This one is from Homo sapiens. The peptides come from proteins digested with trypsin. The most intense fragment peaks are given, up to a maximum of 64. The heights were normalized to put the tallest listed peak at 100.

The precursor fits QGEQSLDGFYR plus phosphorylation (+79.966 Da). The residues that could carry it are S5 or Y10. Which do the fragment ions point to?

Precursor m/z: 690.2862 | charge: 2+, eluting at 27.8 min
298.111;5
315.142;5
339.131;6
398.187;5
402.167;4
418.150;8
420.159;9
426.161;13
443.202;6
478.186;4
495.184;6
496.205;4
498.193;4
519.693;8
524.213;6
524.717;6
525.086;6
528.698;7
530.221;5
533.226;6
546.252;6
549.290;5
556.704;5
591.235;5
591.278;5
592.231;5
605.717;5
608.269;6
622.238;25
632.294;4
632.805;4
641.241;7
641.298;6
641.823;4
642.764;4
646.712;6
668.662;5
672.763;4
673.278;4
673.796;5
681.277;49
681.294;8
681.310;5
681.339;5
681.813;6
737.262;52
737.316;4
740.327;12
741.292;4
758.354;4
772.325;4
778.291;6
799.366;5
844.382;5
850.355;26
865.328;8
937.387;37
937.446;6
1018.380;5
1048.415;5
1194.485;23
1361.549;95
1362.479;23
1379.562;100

The peptide is QGEQSLDGFY(+79.97)R, with the modification on Y10. Localization to Y10 is in line with y4 at 622.238, y5 at 737.262 and y6 at 850.355; localization to S5 is not.

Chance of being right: 0.99
Ion assignments:
y2: 418.15
b4-NH3: 426.16
y8-H2O++: 524.21
y8-NH3++: 524.72
b5: 530.22
y8++: 533.23
y4: 622.24
p-H3PO4++: 641.30
p-H2O++: 681.28
y5: 737.26
b7-H2O: 740.33
b7-NH3: 741.29
y6: 850.36
y7: 937.39
y8-NH3: 1048.42
y9: 1194.49
p: 1379.56